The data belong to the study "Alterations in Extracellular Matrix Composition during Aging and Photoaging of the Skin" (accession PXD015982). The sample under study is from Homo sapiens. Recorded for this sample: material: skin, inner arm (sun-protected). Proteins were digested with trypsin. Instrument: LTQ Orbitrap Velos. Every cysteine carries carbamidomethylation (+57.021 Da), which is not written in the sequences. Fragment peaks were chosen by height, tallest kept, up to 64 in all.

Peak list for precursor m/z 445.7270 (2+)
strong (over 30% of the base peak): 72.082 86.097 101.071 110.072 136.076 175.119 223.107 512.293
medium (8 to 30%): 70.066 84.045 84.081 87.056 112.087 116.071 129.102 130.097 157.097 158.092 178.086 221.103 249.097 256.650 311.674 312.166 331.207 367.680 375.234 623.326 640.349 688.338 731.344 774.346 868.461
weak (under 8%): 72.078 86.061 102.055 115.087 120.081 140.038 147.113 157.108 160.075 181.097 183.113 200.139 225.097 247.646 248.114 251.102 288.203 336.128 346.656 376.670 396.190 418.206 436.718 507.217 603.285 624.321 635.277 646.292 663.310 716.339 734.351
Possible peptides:
* SYQHSLR [almost certain]
Monoisotopic mass: 889.4406 Da
Cleavages seen: 5 of 6
Source protein: Laminin subunit gamma-2 (LAMC2, Q13753)
Protein's organism: Homo sapiens
Neutral mass: 889.439 Da
Residues the ladder does not order: S1-Y2
Fragment annotation: 84.045 is Q-17 immonium, 86.097 is L/I immonium, 101.071 is Q immonium, 110.072 is H immonium, 112.087 is R-17 immonium, 136.076 is Y immonium, 157.108 is y1-18, 158.092 is y1-17, 175.119 is y1, 223.107 is a2, 225.097 is int HS, 247.646 is y4-18(2+), 251.102 is b2, 256.650 is y4(2+), 288.203 is y2, 311.674 is y5-18(2+), 312.166 is y5-17(2+), 375.234 is y3, 436.718 is parent-18(2+), 512.293 is y4, 623.326 is y5-17, 640.349 is y5, 688.338 is a6, 716.339 is b6